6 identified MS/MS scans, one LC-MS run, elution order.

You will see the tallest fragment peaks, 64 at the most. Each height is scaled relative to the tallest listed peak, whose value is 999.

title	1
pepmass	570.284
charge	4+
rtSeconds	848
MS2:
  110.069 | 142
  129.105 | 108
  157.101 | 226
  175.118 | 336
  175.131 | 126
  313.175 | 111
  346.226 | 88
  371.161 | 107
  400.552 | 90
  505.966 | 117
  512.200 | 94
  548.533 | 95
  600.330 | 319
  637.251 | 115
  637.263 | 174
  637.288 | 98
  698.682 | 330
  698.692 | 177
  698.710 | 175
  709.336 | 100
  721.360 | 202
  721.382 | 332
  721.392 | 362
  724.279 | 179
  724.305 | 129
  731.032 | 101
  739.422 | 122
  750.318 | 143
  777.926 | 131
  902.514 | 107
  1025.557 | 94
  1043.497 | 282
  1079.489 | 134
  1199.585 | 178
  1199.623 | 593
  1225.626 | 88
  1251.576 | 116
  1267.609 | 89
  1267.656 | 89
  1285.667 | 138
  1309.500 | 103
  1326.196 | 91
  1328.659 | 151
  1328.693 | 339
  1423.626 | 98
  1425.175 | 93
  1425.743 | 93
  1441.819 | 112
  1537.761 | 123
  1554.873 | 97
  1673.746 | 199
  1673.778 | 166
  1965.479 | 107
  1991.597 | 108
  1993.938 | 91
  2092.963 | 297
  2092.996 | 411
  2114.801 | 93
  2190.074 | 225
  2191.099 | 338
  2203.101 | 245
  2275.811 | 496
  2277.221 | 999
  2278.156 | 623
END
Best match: SPGESEHLLEPAEAERSQRR 0.90
PTMs: none; Calculated mass: 2277.1098 Da; Share of listed intensity explained: 26%; Protein match: Tumor necrosis factor receptor superfamily member 10B (TNFRSF10B, O14763); Location: 304-323; Species: Homo sapiens; Observed mass: 2277.107 Da
What each peak is: immonium H at 110.07, y(1) at 175.12, b(4) at 371.16, y(10) 3+ at 400.55, y(18) 3+ at 698.68, y(12) 2+ at 721.38, b(7) at 724.28, y(19) 3+ at 731.03, y(13) 2+ at 777.93, b(19)-H2O 2+ at 1043.50, b(10) at 1079.49, y(10) at 1199.62, y(11) at 1328.66, y(19) at 2191.10

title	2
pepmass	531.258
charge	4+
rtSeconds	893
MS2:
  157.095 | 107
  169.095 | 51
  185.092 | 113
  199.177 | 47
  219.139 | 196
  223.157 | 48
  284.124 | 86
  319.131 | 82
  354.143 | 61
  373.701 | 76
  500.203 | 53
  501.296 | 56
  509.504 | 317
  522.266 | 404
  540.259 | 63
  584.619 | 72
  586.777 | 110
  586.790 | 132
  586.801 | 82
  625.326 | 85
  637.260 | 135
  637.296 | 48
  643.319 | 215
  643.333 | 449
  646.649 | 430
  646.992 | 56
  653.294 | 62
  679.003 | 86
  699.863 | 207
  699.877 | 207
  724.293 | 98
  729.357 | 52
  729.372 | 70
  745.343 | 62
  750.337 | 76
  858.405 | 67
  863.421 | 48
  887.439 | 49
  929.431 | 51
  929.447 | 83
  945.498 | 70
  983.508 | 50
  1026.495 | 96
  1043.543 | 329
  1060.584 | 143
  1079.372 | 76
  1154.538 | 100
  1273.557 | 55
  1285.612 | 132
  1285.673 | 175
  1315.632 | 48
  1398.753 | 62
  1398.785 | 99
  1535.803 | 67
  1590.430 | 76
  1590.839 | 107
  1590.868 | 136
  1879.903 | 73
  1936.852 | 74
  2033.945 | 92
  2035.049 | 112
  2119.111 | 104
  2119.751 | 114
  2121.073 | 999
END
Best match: SPGESEHLLEPAEAERSQR 0.99
PTMs: none; Calculated mass: 2121.0087 Da; Share of listed intensity explained: 48%; Protein match: Tumor necrosis factor receptor superfamily member 10B (TNFRSF10B, O14763); Location: 304-322; Species: Homo sapiens; Observed mass: 2121.003 Da
What each peak is: a(2) at 157.10, b(2) at 185.09, internal PGE at 284.12, internal SEH at 354.14, y(6) 2+ at 373.70, internal PGESE at 500.20, y(18) 4+ at 509.50, y(9) 2+ at 522.27, b(10) 2+ at 540.26, y(15) 3+ at 584.62, y(10) 2+ at 586.79, internal PGESEH at 637.26, y(11) 2+ at 643.33, y(17) 3+ at 646.65, y(18) 3+ at 679.00, y(12) 2+ at 699.88, b(7) at 724.29, y(6)-NH3 at 729.36, y(7)-NH3 at 858.41, y(8)-NH3 at 929.45, y(9)-NH3 at 1026.50, y(9) at 1043.54, y(10)-H2O at 1154.54, y(11) at 1285.67, y(12) at 1398.75, y(13) at 1535.80

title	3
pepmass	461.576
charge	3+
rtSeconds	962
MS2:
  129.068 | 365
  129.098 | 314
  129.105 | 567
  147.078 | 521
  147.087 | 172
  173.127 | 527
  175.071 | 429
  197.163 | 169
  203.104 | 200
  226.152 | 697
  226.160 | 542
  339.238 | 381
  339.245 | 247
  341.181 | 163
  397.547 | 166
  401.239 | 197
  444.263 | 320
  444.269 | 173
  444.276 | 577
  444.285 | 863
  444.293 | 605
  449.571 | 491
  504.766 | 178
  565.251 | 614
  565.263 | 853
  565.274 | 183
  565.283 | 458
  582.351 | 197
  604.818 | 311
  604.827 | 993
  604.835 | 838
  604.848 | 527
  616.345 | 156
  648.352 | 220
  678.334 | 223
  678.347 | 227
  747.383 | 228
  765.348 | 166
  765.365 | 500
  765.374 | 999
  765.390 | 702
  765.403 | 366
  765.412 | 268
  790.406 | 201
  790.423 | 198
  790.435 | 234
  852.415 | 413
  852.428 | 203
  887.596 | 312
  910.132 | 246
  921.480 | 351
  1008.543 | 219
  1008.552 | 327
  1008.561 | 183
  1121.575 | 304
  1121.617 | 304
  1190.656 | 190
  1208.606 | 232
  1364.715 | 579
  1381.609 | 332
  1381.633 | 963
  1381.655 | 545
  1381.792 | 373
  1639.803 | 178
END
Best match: SSSISSFKDPKIS 0.90
PTMs: none; Calculated mass: 1381.7089 Da; Share of listed intensity explained: 16%; Protein match: Plastin-2 (LCP1, P13796); Location: 535-547; Species: Homo sapiens; Observed mass: 1381.706 Da
What each peak is: a(2) at 147.08, b(2) at 175.07, y(4) at 444.29, y(9) 2+ at 504.77, y(11) 2+ at 604.83, y(12) 2+ at 648.35, y(9) at 1008.54, y(10) at 1121.62, y(11)-H2O at 1190.66

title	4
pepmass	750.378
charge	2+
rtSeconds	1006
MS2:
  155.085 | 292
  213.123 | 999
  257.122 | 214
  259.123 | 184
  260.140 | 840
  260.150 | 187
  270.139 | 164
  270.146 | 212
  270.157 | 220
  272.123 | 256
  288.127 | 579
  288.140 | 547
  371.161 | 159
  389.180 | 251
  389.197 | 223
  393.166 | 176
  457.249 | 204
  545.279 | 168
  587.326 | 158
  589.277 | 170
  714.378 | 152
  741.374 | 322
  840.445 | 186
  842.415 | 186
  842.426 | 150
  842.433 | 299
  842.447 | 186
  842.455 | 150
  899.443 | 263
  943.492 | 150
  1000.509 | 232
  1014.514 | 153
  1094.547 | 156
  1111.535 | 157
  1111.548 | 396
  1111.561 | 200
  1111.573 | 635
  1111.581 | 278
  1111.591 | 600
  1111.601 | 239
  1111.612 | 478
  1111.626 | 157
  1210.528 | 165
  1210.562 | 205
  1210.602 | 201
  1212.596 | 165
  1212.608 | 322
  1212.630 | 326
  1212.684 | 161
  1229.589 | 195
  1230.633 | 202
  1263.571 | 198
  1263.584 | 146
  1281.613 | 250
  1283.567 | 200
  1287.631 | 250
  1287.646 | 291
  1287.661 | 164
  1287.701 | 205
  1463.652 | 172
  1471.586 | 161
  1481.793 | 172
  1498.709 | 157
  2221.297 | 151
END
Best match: TWTPSSGKSAVQGPP 0.90
PTMs: none; Calculated mass: 1498.7416 Da; Share of listed intensity explained: 34%; Observed mass: 1498.741 Da
What each peak is: y(2) at 213.12, a(2) at 260.14, y(3) at 270.15, internal PSS at 272.12, b(2) at 288.14, b(3) at 389.18, precursor-H2O 2+ at 741.37, y(9) at 840.45, y(11) at 1014.51, y(12)-NH3 at 1094.55, y(12) at 1111.57, b(12)-H2O at 1212.60, y(13) at 1212.63, b(12) at 1230.63, b(13) at 1287.63

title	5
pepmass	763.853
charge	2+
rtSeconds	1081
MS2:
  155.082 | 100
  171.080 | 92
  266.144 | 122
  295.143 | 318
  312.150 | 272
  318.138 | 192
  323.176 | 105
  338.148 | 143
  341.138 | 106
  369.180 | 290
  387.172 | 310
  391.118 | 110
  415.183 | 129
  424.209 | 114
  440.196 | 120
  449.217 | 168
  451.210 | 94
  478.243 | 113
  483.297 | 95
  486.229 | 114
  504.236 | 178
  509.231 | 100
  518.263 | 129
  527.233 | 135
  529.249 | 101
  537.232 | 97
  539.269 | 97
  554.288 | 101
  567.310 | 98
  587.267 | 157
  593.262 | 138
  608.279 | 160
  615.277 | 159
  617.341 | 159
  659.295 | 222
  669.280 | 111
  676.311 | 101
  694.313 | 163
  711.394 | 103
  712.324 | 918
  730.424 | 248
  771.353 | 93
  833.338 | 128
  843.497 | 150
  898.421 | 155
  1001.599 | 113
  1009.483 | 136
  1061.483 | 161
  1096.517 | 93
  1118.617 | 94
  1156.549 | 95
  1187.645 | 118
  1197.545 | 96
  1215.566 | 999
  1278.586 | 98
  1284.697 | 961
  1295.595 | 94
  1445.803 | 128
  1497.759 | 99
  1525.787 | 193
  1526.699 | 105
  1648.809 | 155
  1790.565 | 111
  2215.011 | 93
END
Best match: DPVPGYSVPAAEHST 0.90
PTMs: none; Calculated mass: 1525.7049 Da; Share of listed intensity explained: 30%; Protein match: Nicotinamide phosphoribosyltransferase (NAMPT, P43490); Location: 235-249; Species: Homo sapiens; Observed mass: 1525.691 Da
What each peak is: b(3) at 312.15, internal PAAEHS at 593.26, y(12) 2+ at 608.28, y(6) at 615.28, y(7)-H2O at 694.31, y(7) at 712.32, y(9) at 898.42, y(10) at 1061.48, y(12)-H2O at 1197.55, y(12) at 1215.57, precursor at 1526.70

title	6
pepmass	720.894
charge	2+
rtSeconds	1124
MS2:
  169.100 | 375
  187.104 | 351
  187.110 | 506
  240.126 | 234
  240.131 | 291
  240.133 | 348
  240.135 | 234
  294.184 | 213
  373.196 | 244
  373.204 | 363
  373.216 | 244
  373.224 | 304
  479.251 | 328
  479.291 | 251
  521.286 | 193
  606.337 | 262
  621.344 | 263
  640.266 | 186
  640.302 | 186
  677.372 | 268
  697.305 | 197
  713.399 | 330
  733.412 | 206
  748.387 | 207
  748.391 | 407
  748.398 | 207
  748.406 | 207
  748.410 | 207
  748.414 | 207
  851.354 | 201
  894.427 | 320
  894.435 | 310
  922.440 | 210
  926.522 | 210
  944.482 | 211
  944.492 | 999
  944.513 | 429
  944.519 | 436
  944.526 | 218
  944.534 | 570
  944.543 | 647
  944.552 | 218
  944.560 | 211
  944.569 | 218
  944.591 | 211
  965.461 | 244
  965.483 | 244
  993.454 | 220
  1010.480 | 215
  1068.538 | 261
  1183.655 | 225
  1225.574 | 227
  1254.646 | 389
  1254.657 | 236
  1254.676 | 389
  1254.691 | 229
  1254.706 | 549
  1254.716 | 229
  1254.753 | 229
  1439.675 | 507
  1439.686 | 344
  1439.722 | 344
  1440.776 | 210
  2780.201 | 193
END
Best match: APTPAPAAAPVPAAAPA 0.90
PTMs: none; Calculated mass: 1439.7773 Da; Share of listed intensity explained: 16%; Protein match: Eukaryotic translation initiation factor 3 subunit F (EIF3F, O00303); Location: 28-44; Species: Homo sapiens; Observed mass: 1439.773 Da
What each peak is: b(2) at 169.10, y(2) at 187.11, y(3)-H2O at 240.14, b(7) at 606.34, b(8) at 677.37, b(9) at 748.40, b(11)-H2O at 926.52, b(11) at 944.52, b(14) at 1183.66, b(15) at 1254.69

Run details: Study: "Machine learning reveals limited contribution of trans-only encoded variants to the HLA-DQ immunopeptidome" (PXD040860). Biological source: Homo sapiens. Recorded for this sample: run type: fraction series; strain: IHW09043; material: HLA-homozygous B lymphoblastoid cells; medium: RPMI with 15% fetal bovine serum and sodium pyruvate; extract: HLA-DQ-bound peptides (SPVL3 antibody affinity eluate); fraction: RP-HPLC fraction 18. Proteolytic digestion was not part of the sample preparation. Which instrument? TripleTOF 5600.